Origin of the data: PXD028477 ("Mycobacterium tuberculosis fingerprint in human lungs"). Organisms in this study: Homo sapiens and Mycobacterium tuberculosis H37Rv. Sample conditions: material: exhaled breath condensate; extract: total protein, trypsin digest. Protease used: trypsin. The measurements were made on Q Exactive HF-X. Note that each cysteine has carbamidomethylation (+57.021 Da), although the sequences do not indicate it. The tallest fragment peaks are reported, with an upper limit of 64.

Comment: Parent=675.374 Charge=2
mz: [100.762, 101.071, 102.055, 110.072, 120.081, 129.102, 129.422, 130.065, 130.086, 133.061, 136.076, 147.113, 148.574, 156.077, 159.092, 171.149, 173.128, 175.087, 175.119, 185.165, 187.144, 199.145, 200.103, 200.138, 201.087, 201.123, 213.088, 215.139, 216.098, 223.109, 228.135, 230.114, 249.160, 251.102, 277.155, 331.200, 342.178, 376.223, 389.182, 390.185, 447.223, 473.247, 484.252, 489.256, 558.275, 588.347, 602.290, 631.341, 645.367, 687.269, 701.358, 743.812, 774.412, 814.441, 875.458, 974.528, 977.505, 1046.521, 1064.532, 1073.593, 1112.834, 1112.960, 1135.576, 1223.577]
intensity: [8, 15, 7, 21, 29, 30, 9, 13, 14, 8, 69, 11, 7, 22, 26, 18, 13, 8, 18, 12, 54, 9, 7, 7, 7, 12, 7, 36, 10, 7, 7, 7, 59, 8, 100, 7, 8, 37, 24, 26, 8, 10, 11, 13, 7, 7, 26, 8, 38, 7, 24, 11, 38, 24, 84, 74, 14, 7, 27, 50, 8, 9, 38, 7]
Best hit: YLVVTEGALTGAR
Match probability: 0.99
Modifications: none; Chemical formula: C60H100N16O19; Share of listed intensity explained: 54%; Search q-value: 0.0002; From protein: FHA domain-containing protein FhaB (fhaB, P9WJB5); Residues: 63-75; Observed mass: 1348.733 Da; Residues whose order the peaks leave open: Y1-L2, A8-A12
Ion assignments: b2 = 277.16; y9 = 875.46; y10 = 974.53; Y immonium = 136.08; a2 = 249.16; int(LT-28) = 187.14; y11 = 1073.59; y8 = 774.41; y7 = 645.37; b3 = 376.22; int(LT) = 215.14; int(VV-28) = 171.15; y1 = 175.12; int(VT-28) = 173.13; int(VT) = 201.12; int(VV) = 199.15; y6 = 588.35; int(TGA) = 230.11; E immonium = 102.06